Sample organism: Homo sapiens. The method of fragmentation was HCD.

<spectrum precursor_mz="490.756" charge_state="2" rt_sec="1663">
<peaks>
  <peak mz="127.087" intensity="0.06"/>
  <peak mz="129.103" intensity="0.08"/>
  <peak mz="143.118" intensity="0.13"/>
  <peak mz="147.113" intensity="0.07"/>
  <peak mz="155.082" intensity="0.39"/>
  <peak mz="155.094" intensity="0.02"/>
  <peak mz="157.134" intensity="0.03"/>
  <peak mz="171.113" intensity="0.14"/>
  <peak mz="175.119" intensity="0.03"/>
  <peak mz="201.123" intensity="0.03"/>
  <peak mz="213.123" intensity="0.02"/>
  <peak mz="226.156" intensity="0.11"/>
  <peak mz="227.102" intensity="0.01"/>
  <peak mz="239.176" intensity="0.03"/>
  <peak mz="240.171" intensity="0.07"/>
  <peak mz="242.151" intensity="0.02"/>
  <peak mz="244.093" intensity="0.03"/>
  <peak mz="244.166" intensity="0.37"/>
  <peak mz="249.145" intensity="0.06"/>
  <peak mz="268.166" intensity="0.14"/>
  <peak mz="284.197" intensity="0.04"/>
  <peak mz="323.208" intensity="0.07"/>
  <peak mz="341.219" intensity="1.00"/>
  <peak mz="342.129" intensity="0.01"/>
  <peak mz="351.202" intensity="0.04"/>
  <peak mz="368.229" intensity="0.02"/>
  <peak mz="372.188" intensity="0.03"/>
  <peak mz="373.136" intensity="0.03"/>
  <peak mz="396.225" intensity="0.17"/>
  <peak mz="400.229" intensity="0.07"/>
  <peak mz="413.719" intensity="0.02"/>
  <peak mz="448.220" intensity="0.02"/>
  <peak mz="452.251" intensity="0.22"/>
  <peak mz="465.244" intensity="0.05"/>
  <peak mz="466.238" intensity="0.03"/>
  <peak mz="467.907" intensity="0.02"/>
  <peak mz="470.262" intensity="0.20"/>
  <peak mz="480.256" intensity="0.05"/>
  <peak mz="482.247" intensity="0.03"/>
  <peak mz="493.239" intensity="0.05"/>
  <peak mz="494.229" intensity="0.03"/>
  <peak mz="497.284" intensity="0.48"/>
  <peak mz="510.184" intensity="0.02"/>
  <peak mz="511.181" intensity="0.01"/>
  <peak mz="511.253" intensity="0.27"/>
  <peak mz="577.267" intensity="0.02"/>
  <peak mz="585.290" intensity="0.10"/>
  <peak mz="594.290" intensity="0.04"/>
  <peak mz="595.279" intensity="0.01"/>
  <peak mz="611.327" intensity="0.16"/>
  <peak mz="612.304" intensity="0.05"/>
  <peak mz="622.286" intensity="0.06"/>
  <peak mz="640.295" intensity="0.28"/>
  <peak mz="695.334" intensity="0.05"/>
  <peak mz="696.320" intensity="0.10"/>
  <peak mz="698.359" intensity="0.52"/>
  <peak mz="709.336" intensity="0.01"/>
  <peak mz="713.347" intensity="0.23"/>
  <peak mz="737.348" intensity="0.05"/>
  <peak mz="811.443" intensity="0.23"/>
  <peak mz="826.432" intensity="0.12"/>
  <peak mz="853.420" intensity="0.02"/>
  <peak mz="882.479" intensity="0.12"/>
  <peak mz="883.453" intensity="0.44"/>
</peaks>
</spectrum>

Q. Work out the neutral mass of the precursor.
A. Neutral mass: 979.497 Da; formula: (m/z − 1.00728) × 2.

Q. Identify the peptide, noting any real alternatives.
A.
1. PGIQDEPPK, near certain

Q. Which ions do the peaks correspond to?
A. 127.087 a2, 129.103 y1-H2O, 143.118 internal-GI-CO, 147.113 y1, 155.082 b2, 171.113 internal-GI, 226.156 y2-H2O, 227.102 internal-EP, 240.171 a3, 242.151 internal-IQ, 244.093 internal-QD, 244.166 y2, 268.166 b3, 323.208 y3-H2O, 341.219 y3, 342.129 internal-DEP, 368.229 a4, 373.136 internal-QDE, 396.225 b4, 413.719 y7++, 452.251 y4-H2O, 470.262 y4, 482.247 prec-NH3++, 493.239 b5-H2O, 494.229 b5-NH3, 511.253 b5, 585.290 y5, 612.304 a6, 622.286 b6-H2O, 640.295 b6, 695.334 y6-H2O, 696.320 y6-NH3, 713.347 y6, 737.348 b7, 826.432 y7, 883.453 y8

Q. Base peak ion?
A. You are looking at y3 at m/z 341.219, which corresponds to the last 3 residues (PPK), charge 1+.

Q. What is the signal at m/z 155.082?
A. mz=155.082; ion=b2; description=the first 2 residues (PG), charge 1+

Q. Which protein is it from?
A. 8-oxo-dGDP phosphatase NUDT18 (NUDT18, Q6ZVK8), residues 281 to 289.